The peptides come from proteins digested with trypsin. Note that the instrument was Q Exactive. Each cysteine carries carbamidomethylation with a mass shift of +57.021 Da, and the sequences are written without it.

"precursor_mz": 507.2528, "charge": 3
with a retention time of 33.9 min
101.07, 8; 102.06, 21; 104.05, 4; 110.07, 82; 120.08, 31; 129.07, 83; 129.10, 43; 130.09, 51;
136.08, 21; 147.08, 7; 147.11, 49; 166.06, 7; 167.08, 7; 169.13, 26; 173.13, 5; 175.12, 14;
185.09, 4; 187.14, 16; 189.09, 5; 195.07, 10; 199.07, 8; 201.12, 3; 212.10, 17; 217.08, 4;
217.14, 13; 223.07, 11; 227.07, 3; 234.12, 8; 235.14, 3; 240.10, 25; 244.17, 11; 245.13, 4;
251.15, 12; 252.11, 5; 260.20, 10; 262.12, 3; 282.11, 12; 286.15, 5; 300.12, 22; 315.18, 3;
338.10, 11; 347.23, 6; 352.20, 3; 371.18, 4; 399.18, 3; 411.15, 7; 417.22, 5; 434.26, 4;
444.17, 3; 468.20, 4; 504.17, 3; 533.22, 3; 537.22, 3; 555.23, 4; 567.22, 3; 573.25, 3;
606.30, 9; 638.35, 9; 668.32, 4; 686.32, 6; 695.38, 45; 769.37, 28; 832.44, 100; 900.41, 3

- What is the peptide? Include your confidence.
  1. EQDTTIHGGFSSLK, 99%

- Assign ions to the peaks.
  101.07: immonium Q
102.06: a1+
110.07: immonium H
120.08: immonium F
129.10: y1-H2O+
130.09: y1-NH3+
147.11: y1+
173.13: internal SL-CO
189.09: internal DT-CO
199.07: internal DT-H2O
201.12: internal SL
217.08: internal DT
240.10: b2-H2O+
251.15: internal IH
252.11: internal HGG
260.20: y2+
262.12: internal GGF
347.23: y3+
352.20: internal TIH
399.18: internal HGGF
434.26: y4+
638.35: y6+
695.38: y7+
832.44: y8+

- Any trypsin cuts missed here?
  None present.